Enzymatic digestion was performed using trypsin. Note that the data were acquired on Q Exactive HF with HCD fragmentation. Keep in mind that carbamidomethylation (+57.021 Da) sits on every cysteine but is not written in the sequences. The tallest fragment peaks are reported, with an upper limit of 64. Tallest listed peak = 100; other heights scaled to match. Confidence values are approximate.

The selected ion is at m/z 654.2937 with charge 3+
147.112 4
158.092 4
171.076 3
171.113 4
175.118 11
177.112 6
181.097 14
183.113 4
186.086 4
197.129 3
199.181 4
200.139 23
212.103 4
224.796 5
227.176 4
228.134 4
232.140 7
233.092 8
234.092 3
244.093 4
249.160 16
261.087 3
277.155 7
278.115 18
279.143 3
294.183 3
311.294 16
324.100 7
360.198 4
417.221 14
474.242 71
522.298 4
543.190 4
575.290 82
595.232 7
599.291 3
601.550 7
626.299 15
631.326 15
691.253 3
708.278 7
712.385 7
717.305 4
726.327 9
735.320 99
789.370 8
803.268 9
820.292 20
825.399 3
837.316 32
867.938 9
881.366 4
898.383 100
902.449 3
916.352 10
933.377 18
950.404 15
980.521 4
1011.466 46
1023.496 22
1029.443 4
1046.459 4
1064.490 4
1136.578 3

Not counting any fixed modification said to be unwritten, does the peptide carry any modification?
No modifications to list.

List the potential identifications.
YNMNANEILYCTGGQGR
Probability correct: 0.99
Next best: nothing close

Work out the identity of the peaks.
158.092 is y1-NH3, 175.118 is y1, 186.086 is int(NA), 199.181 is int(IL-CO), 227.176 is int(IL), 232.140 is y2, 244.093 is int(NE), 249.160 is int(LY-CO), 261.087 is b2-NH3, 277.155 is int(LY), 278.115 is b2, 279.143 is y6-H2O++, 324.100 is int(YC), 360.198 is y3, 417.221 is y4, 474.242 is y5, 575.290 is y6, 691.253 is b6-NH3, 708.278 is b6, 717.305 is y7-H2O, 735.320 is y7, 820.292 is b7-NH3, 837.316 is b7, 898.383 is y8, 933.377 is b8-NH3, 950.404 is b8, 1011.466 is y9, 1046.459 is b9-NH3

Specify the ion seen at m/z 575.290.
For m/z 575.290, the assignment is y6: the last 6 residues (TGGQGR), charge 1+.